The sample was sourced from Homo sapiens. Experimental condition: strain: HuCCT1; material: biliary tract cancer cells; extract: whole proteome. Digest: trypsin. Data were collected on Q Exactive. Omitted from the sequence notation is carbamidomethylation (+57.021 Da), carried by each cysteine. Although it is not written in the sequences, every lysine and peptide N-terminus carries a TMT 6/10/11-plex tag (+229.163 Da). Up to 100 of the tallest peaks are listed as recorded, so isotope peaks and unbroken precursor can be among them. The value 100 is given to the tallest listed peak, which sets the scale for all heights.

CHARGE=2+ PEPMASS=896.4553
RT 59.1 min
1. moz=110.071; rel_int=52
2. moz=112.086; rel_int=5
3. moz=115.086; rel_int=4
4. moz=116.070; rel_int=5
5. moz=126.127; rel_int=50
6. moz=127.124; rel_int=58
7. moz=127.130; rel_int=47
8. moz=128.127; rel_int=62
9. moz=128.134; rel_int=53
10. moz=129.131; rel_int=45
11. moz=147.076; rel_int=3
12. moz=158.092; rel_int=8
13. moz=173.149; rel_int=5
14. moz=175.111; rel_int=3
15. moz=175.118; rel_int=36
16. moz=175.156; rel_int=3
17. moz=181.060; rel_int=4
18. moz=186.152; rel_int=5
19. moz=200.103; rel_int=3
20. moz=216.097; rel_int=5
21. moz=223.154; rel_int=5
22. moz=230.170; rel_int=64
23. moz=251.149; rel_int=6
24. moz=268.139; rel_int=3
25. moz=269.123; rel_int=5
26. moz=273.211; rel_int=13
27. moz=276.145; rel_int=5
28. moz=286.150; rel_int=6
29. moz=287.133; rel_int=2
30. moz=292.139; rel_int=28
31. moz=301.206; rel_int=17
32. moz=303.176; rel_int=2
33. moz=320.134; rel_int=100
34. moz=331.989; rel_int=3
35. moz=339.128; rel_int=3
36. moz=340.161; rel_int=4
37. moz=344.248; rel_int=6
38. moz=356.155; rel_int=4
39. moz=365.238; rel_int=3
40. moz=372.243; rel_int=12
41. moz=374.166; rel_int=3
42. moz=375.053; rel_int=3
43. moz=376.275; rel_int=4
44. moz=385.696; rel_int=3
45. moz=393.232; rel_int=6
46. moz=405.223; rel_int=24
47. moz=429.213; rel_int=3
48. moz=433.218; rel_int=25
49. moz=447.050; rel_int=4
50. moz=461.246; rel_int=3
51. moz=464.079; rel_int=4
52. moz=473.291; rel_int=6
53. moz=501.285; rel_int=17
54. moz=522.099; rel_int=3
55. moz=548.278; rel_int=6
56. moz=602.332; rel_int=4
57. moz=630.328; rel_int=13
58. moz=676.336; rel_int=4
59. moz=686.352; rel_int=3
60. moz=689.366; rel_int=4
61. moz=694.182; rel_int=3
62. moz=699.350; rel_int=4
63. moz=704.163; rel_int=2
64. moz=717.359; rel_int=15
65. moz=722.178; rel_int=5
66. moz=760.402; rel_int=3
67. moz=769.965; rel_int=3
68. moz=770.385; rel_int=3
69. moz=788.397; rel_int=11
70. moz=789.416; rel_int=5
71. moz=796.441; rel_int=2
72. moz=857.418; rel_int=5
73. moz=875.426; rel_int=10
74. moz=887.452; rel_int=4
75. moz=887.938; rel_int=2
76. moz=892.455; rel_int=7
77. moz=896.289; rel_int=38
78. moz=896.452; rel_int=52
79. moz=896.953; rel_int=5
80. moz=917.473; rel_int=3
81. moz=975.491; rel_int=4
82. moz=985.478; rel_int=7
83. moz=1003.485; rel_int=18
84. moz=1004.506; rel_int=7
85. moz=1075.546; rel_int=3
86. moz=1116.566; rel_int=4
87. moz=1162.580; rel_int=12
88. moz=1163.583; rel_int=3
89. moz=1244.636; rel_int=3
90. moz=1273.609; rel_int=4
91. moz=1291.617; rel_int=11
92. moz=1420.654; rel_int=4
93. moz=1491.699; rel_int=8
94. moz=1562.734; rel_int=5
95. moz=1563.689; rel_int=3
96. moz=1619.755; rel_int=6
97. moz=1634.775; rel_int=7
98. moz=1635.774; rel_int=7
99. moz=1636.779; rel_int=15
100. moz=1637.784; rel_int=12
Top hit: AAEESASQIQSSAQR (99%)
Mass error: -0.1 ppm; Intensity explained: 63%; Cleavages seen: 13 of 14; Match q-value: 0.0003; Protein match: Laminin subunit beta-3 (LAMB3, Q13751); Observed mass: 1790.896 Da; Order not fixed by the main ion series: S12-A13
Assigned peaks: {"112.086": "R-NH3 immonium", "126.127": "tag reporter", "127.124": "tag reporter", "127.130": "tag reporter", "128.127": "tag reporter", "128.134": "tag reporter", "129.131": "tag reporter", "158.092": "y1-NH3", "175.118": "y1", "230.170": "whole tag", "269.123": "internal-ASQ-H2O", "273.211": "a1", "286.150": "y2-NH3", "287.133": "internal-ASQ", "301.206": "b1", "303.176": "y2", "344.248": "a2", "372.243": "b2", "374.166": "internal-SASQ", "461.246": "y4", "473.291": "a3", "501.285": "b3", "548.278": "y5", "602.332": "a4", "630.328": "b4", "676.336": "y6", "689.366": "a5", "699.350": "b5-H2O", "717.359": "b5", "760.402": "a6", "770.385": "b6-H2O", "788.397": "b6", "789.416": "y7", "857.418": "b7-H2O", "875.426": "b7", "887.452": "precursor-H2O(2+)", "887.938": "precursor-NH3(2+)", "896.452": "precursor(2+)", "896.953": "precursor(2+) 13C", "917.473": "y8", "975.491": "a8", "985.478": "b8-H2O", "1003.485": "b8", "1004.506": "y9", "1075.546": "y10", "1116.566": "b9", "1162.580": "y11", "1163.583": "y11 13C", "1244.636": "b10", "1273.609": "y12-H2O", "1291.617": "y12", "1420.654": "y13", "1491.699": "y14"}